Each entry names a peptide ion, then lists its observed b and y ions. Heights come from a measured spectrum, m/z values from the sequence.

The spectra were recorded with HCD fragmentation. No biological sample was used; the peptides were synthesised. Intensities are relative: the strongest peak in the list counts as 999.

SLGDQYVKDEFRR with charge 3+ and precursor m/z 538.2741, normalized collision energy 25
	201.123 = 100 = b2
	239.648 = 10 = y3(2+)
	304.169 = 20 = y4(2+)
	556.796 = 30 = y8(2+)
	620.825 = 70 = y9(2+)
	678.339 = 40 = y10(2+)
	706.849 = 999 = y11(2+)
	763.392 = 20 = y12(2+)

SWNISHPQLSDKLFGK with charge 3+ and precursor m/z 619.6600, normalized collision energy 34
	147.113 = 710 = y1
	204.134 = 422 = y2
	274.119 = 799 = b2
	351.203 = 488 = y3
	388.162 = 155 = b3
	464.287 = 111 = y4
	566.822 = 311 = y10(2+)
	592.382 = 111 = y5
	635.351 = 178 = y11(2+)
	678.867 = 311 = y12(2+)
	735.409 = 244 = y13(2+)
	792.431 = 843 = y14(2+)
	794.441 = 222 = y7
	907.525 = 178 = y8
	1035.583 = 89 = y9
	1132.636 = 999 = y10

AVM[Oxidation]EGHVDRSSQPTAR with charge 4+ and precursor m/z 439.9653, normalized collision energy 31
	171.113 = 180 = b2
	175.119 = 100 = y1
	222.632 = 100 = y4(2+)
	246.156 = 30 = y2
	318.148 = 20 = b3
	347.204 = 60 = y3
	418.550 = 190 = y11(3+)
	437.557 = 230 = y12(3+)
	444.257 = 460 = y4
	451.744 = 160 = y8(2+)
	480.571 = 130 = y13(3+)
	506.237 = 20 = b9(2+)
	509.257 = 350 = y9(2+)
	529.583 = 999 = y14(3+)
	558.791 = 629 = y10(2+)
	562.606 = 220 = y15(3+)
	572.315 = 20 = y5
	627.321 = 300 = y11(2+)
	655.832 = 799 = y12(2+)
	659.347 = 30 = y6
	720.353 = 490 = y13(2+)
	746.379 = 40 = y7
	793.871 = 50 = y14(2+)

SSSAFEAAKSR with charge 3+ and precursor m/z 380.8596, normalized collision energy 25
	175.071 = 310 = b2
	175.119 = 40 = y1
	231.145 = 10 = y4(2+)
	262.151 = 70 = y2
	266.664 = 70 = y5(2+)
	331.185 = 140 = y6(2+)
	390.246 = 90 = y3
	404.719 = 719 = y7(2+)
	440.238 = 400 = y8(2+)
	461.283 = 200 = y4
	483.754 = 999 = y9(2+)
	527.270 = 310 = y10(2+)
	532.320 = 440 = y5
	661.363 = 340 = y6
	808.431 = 190 = y7
	879.468 = 20 = y8

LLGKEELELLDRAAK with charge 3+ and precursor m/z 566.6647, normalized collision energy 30
	147.113 = 60 = y1
	218.150 = 20 = y2
	223.148 = 50 = y4(2+)
	227.175 = 130 = b2
	284.197 = 20 = b3
	289.187 = 10 = y3
	337.203 = 30 = y6(2+)
	393.745 = 100 = y7(2+)
	445.288 = 50 = y4
	456.755 = 30 = b8(2+)
	458.267 = 30 = y8(2+)
	513.297 = 10 = b9(2+)
	514.809 = 30 = y9(2+)
	541.334 = 10 = b5
	560.315 = 130 = y5
	579.330 = 30 = y10(2+)
	643.851 = 120 = y11(2+)
	670.377 = 50 = b6
	673.399 = 150 = y6
	707.899 = 60 = y12(2+)
	736.409 = 999 = y13(2+)
	740.922 = 20 = b13(2+)
	776.441 = 50 = b14(2+)
	783.461 = 30 = b7
	786.483 = 110 = y7
	792.951 = 210 = y14(2+)
	912.504 = 90 = b8
	915.526 = 50 = y8
	1025.588 = 30 = b9
	1028.610 = 20 = y9
	1157.652 = 20 = y10

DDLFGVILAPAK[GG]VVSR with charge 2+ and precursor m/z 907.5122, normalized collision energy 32
	175.119 = 30 = y1
	231.061 = 50 = b2
	262.151 = 30 = y2
	344.145 = 220 = b3
	361.219 = 30 = y3
	460.288 = 30 = y4
	471.280 = 10 = y8(2+)
	491.214 = 60 = b4
	548.235 = 250 = b5
	647.304 = 300 = b6
	702.426 = 30 = y5
	760.388 = 100 = b7
	773.463 = 20 = y6
	870.516 = 999 = y7
	873.472 = 30 = b8
	941.553 = 729 = y8
	944.509 = 10 = b9
	1054.637 = 829 = y9
	1167.721 = 819 = y10
	1266.789 = 90 = y11
	1323.811 = 290 = y12
	1470.879 = 50 = y13

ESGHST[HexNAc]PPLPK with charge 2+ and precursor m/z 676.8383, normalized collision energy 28
	147.113 = 40 = y1
	244.166 = 999 = y2
	357.250 = 20 = y3
	411.162 = 130 = b4
	454.302 = 30 = y4
	498.194 = 80 = b5
	540.290 = 60 = y8(2+)
	551.355 = 529 = y5
	568.801 = 20 = y9(2+)
	612.317 = 40 = y10(2+)
	855.482 = 30 = y6
	942.514 = 100 = y7
	1109.511 = 20 = b9

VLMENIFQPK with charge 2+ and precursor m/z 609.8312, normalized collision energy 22
	147.113 = 33 = y1
	213.160 = 576 = b2
	244.166 = 467 = y2
	344.200 = 109 = b3
	372.224 = 130 = y3
	473.243 = 87 = b4
	503.755 = 521 = y8(2+)
	519.293 = 337 = y4
	560.297 = 163 = y9(2+)
	587.286 = 22 = b5
	632.377 = 87 = y5
	700.370 = 130 = b6
	746.420 = 250 = y6
	847.438 = 65 = b7
	875.462 = 402 = y7
	975.497 = 261 = b8
	1006.503 = 999 = y8
	1119.587 = 65 = y9

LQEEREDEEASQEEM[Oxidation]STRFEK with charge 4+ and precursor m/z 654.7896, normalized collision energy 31
	147.113 = 330 = y1
	242.150 = 400 = b2
	276.155 = 70 = y2
	371.193 = 50 = b3
	423.224 = 40 = y3
	457.724 = 60 = y7(2+)
	515.228 = 50 = b8(2+)
	522.245 = 150 = y8(2+)
	579.749 = 60 = b9(2+)
	586.766 = 110 = y9(2+)
	650.796 = 140 = y10(2+)
	680.373 = 80 = y5
	694.312 = 200 = y11(2+)
	706.308 = 40 = y17(3+)
	729.830 = 180 = y12(2+)
	749.322 = 160 = y18(3+)
	767.405 = 170 = y6
	781.001 = 40 = b19(3+)
	787.334 = 160 = b13(2+)
	792.336 = 999 = y19(3+)
	794.351 = 180 = y13(2+)
	835.022 = 460 = y20(3+)
	914.440 = 140 = y7
	916.386 = 90 = y15(2+)
	980.907 = 40 = y16(2+)
	1029.448 = 100 = b8
	1043.483 = 160 = y8
	1158.491 = 80 = b9
	1172.525 = 90 = y9

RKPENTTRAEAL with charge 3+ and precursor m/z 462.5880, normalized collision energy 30
	132.102 = 420 = y1
	203.139 = 150 = y2
	256.153 = 30 = b4(2+)
	285.203 = 40 = b2
	313.174 = 40 = b5(2+)
	332.182 = 30 = y3
	492.273 = 40 = b8(2+)
	511.299 = 90 = b4
	527.791 = 40 = b9(2+)
	559.320 = 50 = y5
	592.313 = 949 = b10(2+)
	625.342 = 30 = b5
	627.831 = 999 = b11(2+)
	660.367 = 220 = y6
	761.415 = 190 = y7
	875.458 = 100 = y8